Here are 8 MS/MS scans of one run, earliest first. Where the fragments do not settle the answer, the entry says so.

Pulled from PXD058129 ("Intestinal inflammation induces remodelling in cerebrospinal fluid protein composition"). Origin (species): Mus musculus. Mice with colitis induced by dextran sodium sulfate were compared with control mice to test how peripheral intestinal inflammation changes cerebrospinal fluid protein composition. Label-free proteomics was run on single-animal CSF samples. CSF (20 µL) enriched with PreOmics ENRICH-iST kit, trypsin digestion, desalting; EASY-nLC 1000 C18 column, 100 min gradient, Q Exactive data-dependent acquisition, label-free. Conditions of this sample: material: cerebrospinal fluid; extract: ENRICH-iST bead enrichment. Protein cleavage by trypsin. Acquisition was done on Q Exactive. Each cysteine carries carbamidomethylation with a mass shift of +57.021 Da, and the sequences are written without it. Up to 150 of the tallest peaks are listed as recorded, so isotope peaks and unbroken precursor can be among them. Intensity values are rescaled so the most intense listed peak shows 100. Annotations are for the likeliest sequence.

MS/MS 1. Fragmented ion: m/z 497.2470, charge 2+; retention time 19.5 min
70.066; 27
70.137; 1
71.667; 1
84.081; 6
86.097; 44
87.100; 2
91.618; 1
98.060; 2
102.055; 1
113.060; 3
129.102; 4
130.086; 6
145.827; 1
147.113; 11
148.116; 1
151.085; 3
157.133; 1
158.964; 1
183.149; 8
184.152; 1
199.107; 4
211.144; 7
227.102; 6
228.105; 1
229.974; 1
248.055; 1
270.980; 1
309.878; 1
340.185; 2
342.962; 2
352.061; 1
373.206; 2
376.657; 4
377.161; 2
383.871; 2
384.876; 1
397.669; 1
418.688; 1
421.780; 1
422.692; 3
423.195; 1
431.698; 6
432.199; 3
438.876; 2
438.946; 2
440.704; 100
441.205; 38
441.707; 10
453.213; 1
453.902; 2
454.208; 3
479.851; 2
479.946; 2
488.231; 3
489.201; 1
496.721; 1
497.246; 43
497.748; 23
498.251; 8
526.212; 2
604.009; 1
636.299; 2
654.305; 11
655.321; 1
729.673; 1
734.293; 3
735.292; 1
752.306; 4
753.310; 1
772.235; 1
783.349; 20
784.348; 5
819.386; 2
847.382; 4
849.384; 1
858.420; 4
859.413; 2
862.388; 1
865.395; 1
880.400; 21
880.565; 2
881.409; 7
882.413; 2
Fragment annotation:
147.113 y1
654.305 y6
783.349 y7
880.400 y8
440.704 y8(2+)
211.144 b2
340.185 b3
847.382 b8
129.102 y1-H2O
130.086 y1-NH3
636.299 y6-H2O
862.388 y8-H2O
431.698 y8-H2O(2+)
183.149 a2
819.386 a8
497.246 prec(2+)
199.107 internal TP
227.102 internal PE
70.066 imm P
84.081 imm K-NH3
86.097 imm L/I
102.055 imm E
87.100 imm L/I iso1
148.116 y1 iso1
184.152 a2 iso1
228.105 internal PE iso1
432.199 y8-H2O(2+) iso1
441.205 y8(2+) iso1
441.707 y8(2+) iso2
497.748 prec(2+) iso1
498.251 prec(2+) iso2
784.348 y7 iso1
881.409 y8 iso1
882.413 y8 iso2
Putative peptide: LPEGTTPEK + a sodium ion in place of a proton (+21.982 Da) (site open)
Assignment confidence: 90%
Lower-ranked matches: none close

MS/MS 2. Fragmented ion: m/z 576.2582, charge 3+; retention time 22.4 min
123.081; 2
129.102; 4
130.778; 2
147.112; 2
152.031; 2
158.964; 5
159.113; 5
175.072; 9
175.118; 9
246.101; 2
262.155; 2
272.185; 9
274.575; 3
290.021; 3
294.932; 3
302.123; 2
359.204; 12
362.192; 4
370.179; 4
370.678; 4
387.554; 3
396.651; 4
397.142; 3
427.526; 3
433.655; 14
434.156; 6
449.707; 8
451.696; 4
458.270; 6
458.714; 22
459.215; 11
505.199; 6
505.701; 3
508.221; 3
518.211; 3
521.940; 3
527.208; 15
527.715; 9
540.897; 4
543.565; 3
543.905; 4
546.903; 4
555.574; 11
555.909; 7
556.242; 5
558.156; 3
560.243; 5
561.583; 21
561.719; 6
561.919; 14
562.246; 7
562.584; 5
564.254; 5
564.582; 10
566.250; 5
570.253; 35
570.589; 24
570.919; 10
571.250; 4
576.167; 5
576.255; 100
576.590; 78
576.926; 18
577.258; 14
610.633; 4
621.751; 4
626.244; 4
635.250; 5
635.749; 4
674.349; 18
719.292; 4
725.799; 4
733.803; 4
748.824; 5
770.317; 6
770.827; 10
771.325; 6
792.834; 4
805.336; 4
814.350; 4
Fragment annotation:
175.118 y1
262.155 y2
359.204 y3
458.270 y4
674.349 y6
770.827 y14(2+)
814.350 y15(2+)
527.208 b10(2+)
635.250 b12(2+)
805.336 y15-H2O(2+)
518.211 b10-H2O(2+)
561.719 b11-H2O(2+)
626.244 b12-H2O(2+)
159.113 a2
570.253 prec-H2O(3+)
576.255 prec(3+)
527.715 b10(2+) iso1
570.589 prec-H2O(3+) iso1
570.919 prec-H2O(3+) iso2
571.250 prec-H2O(3+) iso3
576.590 prec(3+) iso1
576.926 prec(3+) iso2
577.258 prec(3+) iso3
635.749 b12(2+) iso1
771.325 y14(2+) iso1
Putative peptide: VSTVTTHSSDSEVPSR, carrying a potassium ion in place of a proton (+37.956 Da) at an undetermined site
Assignment confidence: 40%
Lower-ranked matches: none close

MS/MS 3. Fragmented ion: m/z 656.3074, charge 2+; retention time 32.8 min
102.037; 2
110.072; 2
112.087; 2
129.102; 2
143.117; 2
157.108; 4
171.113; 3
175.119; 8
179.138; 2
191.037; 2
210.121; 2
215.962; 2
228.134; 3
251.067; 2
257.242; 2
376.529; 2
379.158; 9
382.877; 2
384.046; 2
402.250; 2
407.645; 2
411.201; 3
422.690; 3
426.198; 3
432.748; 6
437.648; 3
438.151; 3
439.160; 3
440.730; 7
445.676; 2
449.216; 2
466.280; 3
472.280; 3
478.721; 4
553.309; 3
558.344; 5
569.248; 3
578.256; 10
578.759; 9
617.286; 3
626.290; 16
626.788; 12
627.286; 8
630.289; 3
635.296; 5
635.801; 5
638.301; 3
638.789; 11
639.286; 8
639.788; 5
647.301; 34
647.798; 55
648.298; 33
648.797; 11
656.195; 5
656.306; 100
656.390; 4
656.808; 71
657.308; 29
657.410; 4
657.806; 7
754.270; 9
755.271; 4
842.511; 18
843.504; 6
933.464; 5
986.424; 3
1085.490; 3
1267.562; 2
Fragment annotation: nothing assigned
Putative peptide: no peptide assigned

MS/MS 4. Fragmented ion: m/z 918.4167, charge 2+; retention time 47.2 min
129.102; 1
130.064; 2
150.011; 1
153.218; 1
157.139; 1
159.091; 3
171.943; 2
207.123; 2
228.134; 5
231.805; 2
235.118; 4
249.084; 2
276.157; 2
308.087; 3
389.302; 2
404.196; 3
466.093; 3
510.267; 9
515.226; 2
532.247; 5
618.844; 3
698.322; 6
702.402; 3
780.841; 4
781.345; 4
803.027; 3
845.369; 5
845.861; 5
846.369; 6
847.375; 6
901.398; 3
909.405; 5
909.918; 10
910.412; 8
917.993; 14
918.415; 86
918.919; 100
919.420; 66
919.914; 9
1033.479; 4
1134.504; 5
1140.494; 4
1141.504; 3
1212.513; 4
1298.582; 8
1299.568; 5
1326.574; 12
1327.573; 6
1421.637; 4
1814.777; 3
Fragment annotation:
276.157 y2
510.267 y4
1033.479 y8
1134.504 y9
1421.637 y11
1140.494 b11
1326.574 b12
780.841 b14(2+)
845.369 b15(2+)
129.102 y1-H2O
1298.582 a12
909.405 prec-H2O(2+)
909.918 prec-NH3(2+)
918.415 prec(2+)
207.123 internal PH-CO
235.118 internal PH
159.091 imm W
781.345 b14(2+) iso1
910.412 prec-NH3(2+) iso1
918.919 prec(2+) iso1
919.420 prec(2+) iso2
919.914 prec(2+) iso3
1141.504 b11 iso1
1327.573 b12 iso1
Putative peptide: SGAQATWTEVSWPHEK, carrying a sodium ion in place of a proton (+21.982 Da) at an undetermined site
Assignment confidence: 40%
Lower-ranked matches: none close

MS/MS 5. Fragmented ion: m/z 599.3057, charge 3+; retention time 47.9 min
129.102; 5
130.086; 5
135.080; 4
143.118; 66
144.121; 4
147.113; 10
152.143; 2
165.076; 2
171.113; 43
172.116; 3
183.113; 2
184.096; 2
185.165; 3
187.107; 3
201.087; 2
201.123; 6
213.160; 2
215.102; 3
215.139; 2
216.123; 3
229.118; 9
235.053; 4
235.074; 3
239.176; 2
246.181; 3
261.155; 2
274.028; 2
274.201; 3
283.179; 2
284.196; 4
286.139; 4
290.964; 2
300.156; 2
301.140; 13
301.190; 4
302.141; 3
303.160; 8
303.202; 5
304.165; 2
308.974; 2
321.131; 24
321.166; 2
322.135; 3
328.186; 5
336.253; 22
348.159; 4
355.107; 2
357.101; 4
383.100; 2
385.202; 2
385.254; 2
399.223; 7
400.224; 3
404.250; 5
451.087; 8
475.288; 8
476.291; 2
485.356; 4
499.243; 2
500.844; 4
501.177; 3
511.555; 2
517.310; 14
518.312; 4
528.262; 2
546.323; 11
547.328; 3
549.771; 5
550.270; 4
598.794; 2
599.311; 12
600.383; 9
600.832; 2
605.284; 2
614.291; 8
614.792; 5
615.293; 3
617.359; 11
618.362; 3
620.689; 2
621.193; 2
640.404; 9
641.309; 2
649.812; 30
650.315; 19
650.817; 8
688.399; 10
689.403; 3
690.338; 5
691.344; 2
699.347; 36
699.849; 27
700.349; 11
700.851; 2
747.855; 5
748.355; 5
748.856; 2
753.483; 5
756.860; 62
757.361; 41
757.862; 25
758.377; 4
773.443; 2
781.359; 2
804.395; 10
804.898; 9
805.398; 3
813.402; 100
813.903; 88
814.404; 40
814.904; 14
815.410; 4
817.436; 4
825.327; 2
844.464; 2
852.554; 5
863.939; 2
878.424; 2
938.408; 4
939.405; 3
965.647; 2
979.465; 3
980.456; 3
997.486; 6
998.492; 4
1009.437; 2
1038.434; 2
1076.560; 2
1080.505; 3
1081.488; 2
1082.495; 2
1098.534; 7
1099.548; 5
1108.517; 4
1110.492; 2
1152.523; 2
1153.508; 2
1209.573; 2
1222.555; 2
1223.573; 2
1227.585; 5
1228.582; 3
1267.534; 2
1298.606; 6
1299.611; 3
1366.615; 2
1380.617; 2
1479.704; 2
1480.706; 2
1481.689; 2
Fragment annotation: nothing assigned
Putative peptide: no reliable match

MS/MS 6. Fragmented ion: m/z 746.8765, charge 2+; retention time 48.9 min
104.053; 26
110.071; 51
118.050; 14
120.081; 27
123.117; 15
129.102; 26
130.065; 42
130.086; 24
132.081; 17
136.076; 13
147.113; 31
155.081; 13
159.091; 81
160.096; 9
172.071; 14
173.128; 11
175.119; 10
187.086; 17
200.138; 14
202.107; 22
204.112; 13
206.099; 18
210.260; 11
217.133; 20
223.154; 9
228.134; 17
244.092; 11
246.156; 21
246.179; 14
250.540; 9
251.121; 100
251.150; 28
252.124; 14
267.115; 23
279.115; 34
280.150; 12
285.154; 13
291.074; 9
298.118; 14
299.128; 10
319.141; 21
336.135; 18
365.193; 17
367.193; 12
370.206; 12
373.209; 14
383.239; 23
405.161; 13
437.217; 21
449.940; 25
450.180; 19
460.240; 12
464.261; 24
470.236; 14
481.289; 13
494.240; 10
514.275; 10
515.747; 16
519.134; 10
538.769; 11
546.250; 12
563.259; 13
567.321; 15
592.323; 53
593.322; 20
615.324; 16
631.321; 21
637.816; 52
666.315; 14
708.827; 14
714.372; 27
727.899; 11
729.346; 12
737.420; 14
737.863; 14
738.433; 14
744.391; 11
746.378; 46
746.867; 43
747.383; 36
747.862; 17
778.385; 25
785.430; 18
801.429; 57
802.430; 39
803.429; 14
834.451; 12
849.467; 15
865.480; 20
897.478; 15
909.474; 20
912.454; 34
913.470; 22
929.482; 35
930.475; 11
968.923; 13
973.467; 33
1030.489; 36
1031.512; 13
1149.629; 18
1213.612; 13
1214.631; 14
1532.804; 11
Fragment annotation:
147.113 y1
246.179 y2
383.239 y3
631.321 y5
744.391 y6
801.429 y7
929.482 y8
1213.612 y11
279.115 b2
336.135 b3
450.180 b4
563.259 b5
129.102 y1-H2O
130.086 y1-NH3
567.321 y5-CH4SO
912.454 y8-NH3
1149.629 y11-CH4SO
251.121 a2
714.372 prec-CH4SO(2+)
737.863 prec-NH3(2+)
746.378 prec(2+)
285.154 internal GNL
319.141 internal FGN
104.053 imm M
110.071 imm H
120.081 imm F
252.124 a2 iso1
802.430 y7 iso1
803.429 y7 iso2
Putative peptide: MFGNLQGLTM(+15.99)HVK selected as M+1
Assignment confidence: 99%
Lower-ranked matches: none close

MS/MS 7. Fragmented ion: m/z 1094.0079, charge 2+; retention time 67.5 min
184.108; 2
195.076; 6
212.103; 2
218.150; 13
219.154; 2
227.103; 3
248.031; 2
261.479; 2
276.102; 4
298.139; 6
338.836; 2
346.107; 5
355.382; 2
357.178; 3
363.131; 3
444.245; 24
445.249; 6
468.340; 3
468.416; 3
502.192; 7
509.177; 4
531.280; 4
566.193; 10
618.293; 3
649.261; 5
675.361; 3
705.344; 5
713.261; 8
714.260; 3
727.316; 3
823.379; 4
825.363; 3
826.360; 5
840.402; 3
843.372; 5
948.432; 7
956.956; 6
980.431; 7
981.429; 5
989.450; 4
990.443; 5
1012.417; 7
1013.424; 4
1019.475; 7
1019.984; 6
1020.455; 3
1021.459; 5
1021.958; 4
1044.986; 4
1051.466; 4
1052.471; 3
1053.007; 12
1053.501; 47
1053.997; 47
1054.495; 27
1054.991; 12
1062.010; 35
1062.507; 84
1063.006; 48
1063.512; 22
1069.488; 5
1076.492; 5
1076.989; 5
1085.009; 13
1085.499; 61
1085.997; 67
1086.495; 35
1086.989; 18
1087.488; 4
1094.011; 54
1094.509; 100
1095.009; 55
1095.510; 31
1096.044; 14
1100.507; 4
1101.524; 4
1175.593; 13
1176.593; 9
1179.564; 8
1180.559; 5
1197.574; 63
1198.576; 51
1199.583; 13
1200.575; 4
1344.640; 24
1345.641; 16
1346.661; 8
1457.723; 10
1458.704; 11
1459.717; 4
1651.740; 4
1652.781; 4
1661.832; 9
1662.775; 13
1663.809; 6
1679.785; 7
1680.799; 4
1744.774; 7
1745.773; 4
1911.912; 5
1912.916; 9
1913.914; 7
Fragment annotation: nothing assigned
Putative peptide: not identified

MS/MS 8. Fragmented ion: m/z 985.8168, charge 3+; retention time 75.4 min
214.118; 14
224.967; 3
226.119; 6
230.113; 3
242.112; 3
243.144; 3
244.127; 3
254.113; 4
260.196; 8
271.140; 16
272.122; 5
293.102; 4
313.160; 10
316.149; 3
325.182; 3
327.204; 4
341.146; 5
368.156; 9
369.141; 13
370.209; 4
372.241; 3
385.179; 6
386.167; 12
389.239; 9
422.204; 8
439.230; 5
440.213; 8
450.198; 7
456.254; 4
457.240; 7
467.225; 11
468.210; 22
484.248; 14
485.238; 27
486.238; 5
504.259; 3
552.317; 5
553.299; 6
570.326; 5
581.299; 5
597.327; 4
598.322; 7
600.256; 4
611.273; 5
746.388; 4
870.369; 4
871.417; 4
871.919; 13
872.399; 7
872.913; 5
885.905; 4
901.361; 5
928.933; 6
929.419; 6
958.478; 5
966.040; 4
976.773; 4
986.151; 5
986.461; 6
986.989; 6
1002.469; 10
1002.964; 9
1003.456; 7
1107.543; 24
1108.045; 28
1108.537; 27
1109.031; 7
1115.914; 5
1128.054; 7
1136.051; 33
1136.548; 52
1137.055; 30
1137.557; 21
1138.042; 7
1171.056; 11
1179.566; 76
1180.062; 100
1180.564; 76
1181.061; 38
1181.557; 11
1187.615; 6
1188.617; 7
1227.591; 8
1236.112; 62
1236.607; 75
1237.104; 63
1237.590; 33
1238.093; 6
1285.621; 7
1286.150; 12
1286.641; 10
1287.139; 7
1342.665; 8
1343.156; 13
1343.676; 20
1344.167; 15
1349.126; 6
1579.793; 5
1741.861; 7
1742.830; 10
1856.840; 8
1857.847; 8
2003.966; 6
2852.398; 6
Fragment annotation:
260.196 y2
389.239 y3
504.259 y4
746.388 y6
1187.615 y10
1741.861 y14
871.417 y14(2+)
1856.840 y15
928.933 y15(2+)
2003.966 y16
1002.469 y16(2+)
1107.543 y18(2+)
1136.051 y19(2+)
1179.566 y20(2+)
1236.112 y21(2+)
1285.621 y22(2+)
1342.665 y23(2+)
272.122 b3
386.167 b4
485.238 b5
598.322 b6
422.204 y7-H2O(2+)
1171.056 y20-NH3(2+)
1227.591 y21-NH3(2+)
254.113 b3-H2O
368.156 b4-H2O
369.141 b4-NH3
467.225 b5-H2O
468.210 b5-NH3
581.299 b6-NH3
244.127 a3
457.240 a5
570.326 a6
214.118 internal VN
242.112 internal SGP
271.140 internal GVN
327.204 internal NVI
370.209 internal GVNV
486.238 b5 iso1
1002.964 y16(2+) iso1
1108.045 y18(2+) iso1
1136.548 y19(2+) iso1
1137.055 y19(2+) iso2
1137.557 y19(2+) iso3
1180.062 y20(2+) iso1
1180.564 y20(2+) iso2
1181.061 y20(2+) iso3
1188.617 y10 iso1
1236.607 y21(2+) iso1
1237.104 y21(2+) iso2
1343.156 y23(2+) iso1
1857.847 y15 iso1
Putative peptide: N(+0.98)GVNVISGPIFDYNYNGLRDIEDEIK
Assignment confidence: 80%
Lower-ranked matches: NGVN(+0.98)VISGPIFDYNYNGLRDIEDEIK (15%)